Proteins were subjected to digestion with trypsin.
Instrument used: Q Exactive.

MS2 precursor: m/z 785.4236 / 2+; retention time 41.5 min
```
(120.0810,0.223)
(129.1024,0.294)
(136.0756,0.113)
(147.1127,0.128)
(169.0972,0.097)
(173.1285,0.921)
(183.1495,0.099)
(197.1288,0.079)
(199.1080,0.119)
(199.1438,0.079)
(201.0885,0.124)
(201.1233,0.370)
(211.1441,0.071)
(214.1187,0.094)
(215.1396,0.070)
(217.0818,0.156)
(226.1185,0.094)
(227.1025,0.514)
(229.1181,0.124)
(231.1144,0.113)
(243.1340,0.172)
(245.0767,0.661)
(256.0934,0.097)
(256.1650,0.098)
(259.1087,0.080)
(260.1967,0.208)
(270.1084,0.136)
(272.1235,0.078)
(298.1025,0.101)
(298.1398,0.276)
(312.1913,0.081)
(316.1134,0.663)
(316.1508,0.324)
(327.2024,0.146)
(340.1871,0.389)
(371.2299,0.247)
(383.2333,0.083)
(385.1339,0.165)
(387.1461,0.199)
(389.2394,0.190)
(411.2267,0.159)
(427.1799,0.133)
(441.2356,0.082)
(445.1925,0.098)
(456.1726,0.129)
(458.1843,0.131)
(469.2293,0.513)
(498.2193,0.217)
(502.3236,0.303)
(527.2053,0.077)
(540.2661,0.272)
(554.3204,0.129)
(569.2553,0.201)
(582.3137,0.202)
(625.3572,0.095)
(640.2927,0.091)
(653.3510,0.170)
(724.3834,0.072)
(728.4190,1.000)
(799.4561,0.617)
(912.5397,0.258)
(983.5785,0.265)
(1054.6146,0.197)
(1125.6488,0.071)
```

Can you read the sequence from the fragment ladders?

The uncharged mass of the precursor at m/z 785.4236 (2+) is 1568.833 Da.

y ions: C-terminus first, starting mass water plus a proton (19.018):
y1 147.1127: +128.0949 = K
y2 260.1967: +113.0840 = L/I
y3 389.2394: +129.0427 = E
y4 502.3236: +113.0842 = L/I
y6 728.4190: +226.0954 = possibly E + P (order not shown)
y7 799.4561: +71.0371 = A
y8 912.5397: +113.0836 = L/I
y9 983.5785: +71.0388 = A
y10 1054.6146: +71.0361 = A
y11 1125.6488: +71.0342 = A
From the final y ion to the whole peptide (MH+): 444.19 = a gap, left open

Reading from the N-terminal end, the b series starts at a proton (1.007):
b2 201.1233: +200.1160 = possibly L/I + S, or T + V (order not shown)
b3 316.1508: +115.0275 = D
b4 445.1925: +129.0417 = E

What the steps support is <200.1160>DEAAALA<226.0954>LELK; they leave the rest open. Each L may be isoleucine.

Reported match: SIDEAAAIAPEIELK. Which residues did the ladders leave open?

200.1160: SI, 200.116 by calculation
226.0954: PE, 226.095 by calculation
Peptide mass: 1568.830 Da (calculated).

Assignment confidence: firm, 99%
Peak assignments: 728.4190 -> y6, 173.1285 -> a2, 316.1134 -> internal-DEA, 245.0767 -> internal-DE, 799.4561 -> y7, 227.1025 -> internal-PE, 469.2293 -> internal-PEIE, 340.1871 -> internal-PEI, 201.1233 -> b2, 316.1508 -> b3, 502.3236 -> y4, 129.1024 -> y1-H2O, 298.1398 -> b3-H2O, 983.5785 -> y9, 912.5397 -> y8, 371.2299 -> y3-H2O, 498.2193 -> b5-H2O, 260.1967 -> y2, 582.3137 -> internal-PEIEL, 569.2553 -> b6-H2O, 1054.6146 -> y10, 389.2394 -> y3, 243.1340 -> internal-EI, 411.2267 -> internal-IAPE, 217.0818 -> internal-DE-CO, 327.2024 -> internal-AAAI, 427.1799 -> b4-H2O, 554.3204 -> y11-H2O 2+, 147.1127 -> y1, 201.0885 -> internal-EA, 229.1181 -> internal-ID, 199.1080 -> internal-PE-CO, 298.1025 -> internal-DEA-H2O, 256.1650 -> internal-AAI, 445.1925 -> b4, 169.0972 -> internal-AP, 214.1187 -> internal-AAA, 640.2927 -> b7-H2O, 272.1235 -> internal-EAA, 1125.6488 -> y11, 215.1396 -> internal-EI-CO